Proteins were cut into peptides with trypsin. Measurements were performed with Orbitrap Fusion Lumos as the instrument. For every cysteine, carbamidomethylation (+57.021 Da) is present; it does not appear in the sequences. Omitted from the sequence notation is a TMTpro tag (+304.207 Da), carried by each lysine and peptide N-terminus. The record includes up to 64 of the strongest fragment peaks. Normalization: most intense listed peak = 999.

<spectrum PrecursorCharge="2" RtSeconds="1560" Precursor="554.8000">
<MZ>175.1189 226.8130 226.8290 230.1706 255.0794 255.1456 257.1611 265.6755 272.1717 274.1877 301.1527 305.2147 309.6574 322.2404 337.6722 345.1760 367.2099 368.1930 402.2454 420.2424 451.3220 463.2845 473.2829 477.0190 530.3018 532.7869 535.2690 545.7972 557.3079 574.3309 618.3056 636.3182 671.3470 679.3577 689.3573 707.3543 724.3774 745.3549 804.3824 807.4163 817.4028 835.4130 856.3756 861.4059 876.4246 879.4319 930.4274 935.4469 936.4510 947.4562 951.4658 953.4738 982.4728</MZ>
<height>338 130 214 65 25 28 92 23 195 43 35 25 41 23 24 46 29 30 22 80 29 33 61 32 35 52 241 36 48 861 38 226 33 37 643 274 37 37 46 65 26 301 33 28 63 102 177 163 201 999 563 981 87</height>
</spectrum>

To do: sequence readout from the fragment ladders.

At charge 2+, a precursor m/z of 554.8000 gives a neutral mass of 1107.585 Da.

y ions, from the C-terminus, starting at water plus a proton (19.018):
y1 175.1189: +156.1011 = R
y2 274.1877: +99.0688 = V
y3 402.2454: +128.0577 = Q
y4 473.2829: +71.0375 = A
y5 574.3309: +101.0480 = T
y6 689.3573: +115.0264 = D
Last y ion to whole peptide (MH+): 419.24 = D with the terminal +304.21

For the b series, read from the N-terminus and start from a proton (1.007):
b1 420.2424: +419.2351 = D with the terminal +304.21
b2 535.2690: +115.0266 = D
b3 636.3182: +101.0492 = T
b4 707.3543: +71.0361 = A
b5 835.4130: +128.0587 = Q
From the final b ion to the full peptide (MH+, water subtracted): 255.17 = a gap (could be R + V, in either order)

The spectrum matches DDTAQVR, whose calculated mass is 1107.584 Da.

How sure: very strong
Assigned peaks:
175.12  y1
274.19  y2
402.25  y3
473.28  y4
574.33  y5
689.36  y6
420.24  b1
535.27  b2
636.32  b3
707.35  b4
835.41  b5
257.16  y2-17
557.31  y5-17
671.35  y6-18
618.31  b3-18
817.40  b5-18
679.36  a4
807.42  a5
545.80  p-18^2
301.15  int(TAQ)
305.21  cleaved tag